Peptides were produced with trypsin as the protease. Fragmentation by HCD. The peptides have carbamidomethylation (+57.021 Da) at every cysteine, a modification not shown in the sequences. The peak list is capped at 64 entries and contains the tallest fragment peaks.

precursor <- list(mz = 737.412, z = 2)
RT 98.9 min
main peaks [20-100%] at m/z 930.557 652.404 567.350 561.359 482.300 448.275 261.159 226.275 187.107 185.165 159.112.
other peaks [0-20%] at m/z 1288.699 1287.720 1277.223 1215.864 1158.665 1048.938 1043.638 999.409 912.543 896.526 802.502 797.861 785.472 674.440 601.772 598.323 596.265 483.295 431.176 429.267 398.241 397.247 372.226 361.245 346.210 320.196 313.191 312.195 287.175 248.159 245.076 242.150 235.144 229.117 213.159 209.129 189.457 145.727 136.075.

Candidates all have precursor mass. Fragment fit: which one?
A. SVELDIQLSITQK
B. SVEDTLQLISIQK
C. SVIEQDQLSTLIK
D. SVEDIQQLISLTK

D fits best.

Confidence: 99%
Peaks accounted for:
m/z 159.11: a2
m/z 187.11: b2
m/z 248.16: y2
m/z 361.25: y3
m/z 431.18: b4
m/z 448.28: y4
m/z 561.36: y5
m/z 674.44: y6
m/z 785.47: y7-NH3
m/z 802.50: y7
m/z 912.54: y8-H2O
m/z 930.56: y8
m/z 1043.64: y9
m/z 1158.67: y10
m/z 1287.72: y11